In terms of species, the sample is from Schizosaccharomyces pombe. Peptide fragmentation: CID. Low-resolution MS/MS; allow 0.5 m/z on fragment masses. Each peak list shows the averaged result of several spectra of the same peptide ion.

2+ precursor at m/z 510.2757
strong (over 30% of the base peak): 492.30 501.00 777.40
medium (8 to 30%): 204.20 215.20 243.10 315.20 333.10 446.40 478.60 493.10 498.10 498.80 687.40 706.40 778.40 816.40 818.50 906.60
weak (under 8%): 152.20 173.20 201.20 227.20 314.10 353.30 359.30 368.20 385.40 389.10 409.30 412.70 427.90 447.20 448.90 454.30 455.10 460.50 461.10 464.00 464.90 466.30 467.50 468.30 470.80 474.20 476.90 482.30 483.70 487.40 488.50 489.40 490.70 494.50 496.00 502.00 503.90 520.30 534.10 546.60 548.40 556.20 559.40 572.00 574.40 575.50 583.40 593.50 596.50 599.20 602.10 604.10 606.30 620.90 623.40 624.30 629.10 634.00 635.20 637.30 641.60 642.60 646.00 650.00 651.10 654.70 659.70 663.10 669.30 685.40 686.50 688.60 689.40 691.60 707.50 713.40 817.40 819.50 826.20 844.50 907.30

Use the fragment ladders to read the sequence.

A neutral mass of 1018.537 Da follows from the precursor at m/z 510.2757 with charge 2+.

For the y series, read from the C-terminus and start from water plus a proton (19.018):
y2 204.20: +185.18 = a gap (could be A + N, or G + K/Q, in either order)
y3 333.10: +128.90 = E
y4 446.40: +113.30 = L/I
y5 559.40: +113.00 = L/I
y6 706.40: +147.00 = a gap consistent with F, or M(+15.99)
y7 777.40: +71.00 = A
y8 906.60: +129.20 = E
Mass difference, last y ion to MH+: 112.94 = L/I

The b series goes from the N-terminus, and its starting value is a proton (1.007):
b2 243.10: +242.09 = a gap (could be E + L/I, or K/Q + N, in either order)
b3 314.10: +71.00 = A
b5 574.40: +260.30 = a gap (could be E + M, or F + L/I, or L/I + M(+15.99), or P + Y, in either order)
b6 687.40: +113.00 = L/I
b7 816.40: +129.00 = E
Final b -> MH+ less water: 185.13 = a gap (could be A + N, or G + K/Q, in either order)

Combined: LEA[147.00]LLE[185.18]. These steps give only the mass of each gap. Any L could be I.

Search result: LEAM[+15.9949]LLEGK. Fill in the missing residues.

Gap 147.00 -> M[+15.9949] (147.035)
Gap 185.18 -> GK (185.116)
The peptide's calculated mass is 1018.537 Da.

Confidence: 99%
Matched peaks: y2 at 204.20, a2 at 215.20, b2 at 243.10, b3 at 314.10, y3-H2O at 315.20, y3 at 333.10, y4 at 446.40, y4 13C at 447.20, precursor-H2O++ at 501.00, y5 at 559.40, b5 at 574.40, b6 at 687.40, b6 13C at 688.60, y6-NH3 at 689.40, y6 at 706.40, y6 13C at 707.50, y7 at 777.40, y7 13C at 778.40, b7 at 816.40, b7 13C at 817.40, y8 at 906.60